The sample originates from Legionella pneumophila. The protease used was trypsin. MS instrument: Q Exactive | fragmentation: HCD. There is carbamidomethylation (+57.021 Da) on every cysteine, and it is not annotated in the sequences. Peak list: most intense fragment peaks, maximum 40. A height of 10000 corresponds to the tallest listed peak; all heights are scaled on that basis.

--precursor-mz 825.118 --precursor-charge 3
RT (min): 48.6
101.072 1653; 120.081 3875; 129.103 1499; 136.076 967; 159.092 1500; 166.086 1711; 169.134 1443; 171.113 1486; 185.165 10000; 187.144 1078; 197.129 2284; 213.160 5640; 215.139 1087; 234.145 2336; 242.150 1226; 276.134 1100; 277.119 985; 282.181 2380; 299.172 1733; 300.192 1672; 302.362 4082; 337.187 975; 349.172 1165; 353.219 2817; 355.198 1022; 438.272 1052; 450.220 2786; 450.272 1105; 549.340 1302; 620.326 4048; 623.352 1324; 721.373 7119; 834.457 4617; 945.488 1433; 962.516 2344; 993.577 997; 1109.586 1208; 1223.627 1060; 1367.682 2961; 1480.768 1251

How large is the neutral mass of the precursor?
M = (m/z − 1.00728) × 3 = 2472.332 Da.

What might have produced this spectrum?
VISAPVIQNALGSNFQITGLTDSK, probability 0.99

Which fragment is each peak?
imm(Q) at 101.072; imm(F) at 120.081; y1-H2O at 129.103; y3-H2O++ at 166.086; int PV-CO at 169.134; int LG at 171.113; a2 at 185.165; int IT-CO at 187.144; int PV at 197.129; b2 at 213.160; int IT at 215.139; y2 at 234.145; int IQ at 242.150; int FQ at 276.134; b3-H2O at 282.181; int NAL at 299.172; b3 at 300.192; y3 at 349.172; b4-H2O at 353.219; int SAPV at 355.198; int PVIQ at 438.272; y4 at 450.220; b5-H2O at 450.272; b6-H2O at 549.340; y6 at 620.326; int PVIQNA at 623.352; y7 at 721.373; y8 at 834.457; y9-NH3 at 945.488; y9 at 962.516; b10 at 993.577; y10 at 1109.586; y11 at 1223.627; y13 at 1367.682; y14 at 1480.768

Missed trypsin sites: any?
None present.